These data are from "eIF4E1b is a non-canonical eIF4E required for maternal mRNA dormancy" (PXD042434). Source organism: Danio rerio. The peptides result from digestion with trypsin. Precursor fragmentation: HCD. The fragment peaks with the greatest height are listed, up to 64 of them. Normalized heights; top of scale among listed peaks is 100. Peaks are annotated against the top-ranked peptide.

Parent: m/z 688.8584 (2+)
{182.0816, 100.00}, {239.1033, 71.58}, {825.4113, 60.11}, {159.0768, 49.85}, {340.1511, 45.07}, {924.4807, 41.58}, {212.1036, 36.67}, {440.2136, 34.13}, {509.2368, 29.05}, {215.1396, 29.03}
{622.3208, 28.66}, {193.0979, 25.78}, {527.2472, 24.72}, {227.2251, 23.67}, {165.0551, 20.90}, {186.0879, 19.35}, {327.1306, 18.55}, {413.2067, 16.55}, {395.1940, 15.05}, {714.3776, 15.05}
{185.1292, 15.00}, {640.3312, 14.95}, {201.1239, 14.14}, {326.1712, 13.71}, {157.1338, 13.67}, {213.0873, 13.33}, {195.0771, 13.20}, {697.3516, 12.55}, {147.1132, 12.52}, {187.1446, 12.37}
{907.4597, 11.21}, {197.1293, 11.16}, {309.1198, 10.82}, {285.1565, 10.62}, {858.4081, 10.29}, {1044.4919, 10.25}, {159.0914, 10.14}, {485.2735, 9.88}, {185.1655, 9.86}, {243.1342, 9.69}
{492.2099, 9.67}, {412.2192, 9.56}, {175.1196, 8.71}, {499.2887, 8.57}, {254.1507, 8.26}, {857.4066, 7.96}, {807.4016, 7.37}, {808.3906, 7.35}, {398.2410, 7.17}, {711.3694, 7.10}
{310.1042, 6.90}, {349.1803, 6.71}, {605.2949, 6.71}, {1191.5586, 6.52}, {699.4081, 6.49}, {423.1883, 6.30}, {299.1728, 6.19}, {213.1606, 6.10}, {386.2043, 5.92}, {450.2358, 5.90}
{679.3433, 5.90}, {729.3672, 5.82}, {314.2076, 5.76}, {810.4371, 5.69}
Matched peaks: 182.0816: y1+ +Y, 239.1033: y2+ +G, 340.1511: y3+ +T, 212.1036: b2+ +NP, 327.1306: b3+ +D, 440.2136: b4+ +I, 527.2472: b5+ +S, 640.3312: b6+ +I, 697.3516: b7+ +G, 825.4113: b8+ +Q, 924.4807: b9+ +V, 195.0771: b2-NH3+, 309.1198: b3-H2O+, 310.1042: b3-NH3+, 423.1883: b4-NH3+, 509.2368: b5-H2O+, 622.3208: b6-H2O+, 679.3433: b7-H2O+, 807.4016: b8-H2O+, 808.3906: b8-NH3+, 907.4597: b9-NH3+, 412.2192: a4+, 159.0768: internal-TG, 185.1655: internal-VI-CO, 186.0879: internal-GQ, 187.1446: internal-IT-CO, 197.1293: internal-IT-H2O, 201.1239: internal-IS, 213.0873: internal-PD, 213.1606: internal-VI, 215.1396: internal-IT, 285.1565: internal-GQV, 299.1728: internal-IGQ, 314.2076: internal-ISI, 326.1712: internal-PDI, 386.2043: internal-SIGQ, 398.2410: internal-IGQV, 413.2067: internal-PDIS
Likeliest peptide: NPDISIGQVITGY
Confidence: confident
Other candidates: none found
Chemical formula: C61H97N15O21; Monoisotopic mass: 1375.6983 Da; Intensity explained: 74%; Backbone bonds with an ion: 11 of 12; Protein: Tudor domain-containing 6 (tdrd6, F1R237); Protein's organism: Danio rerio; Precursor neutral mass: 1375.702 Da; Termini: one end was not made by the enzyme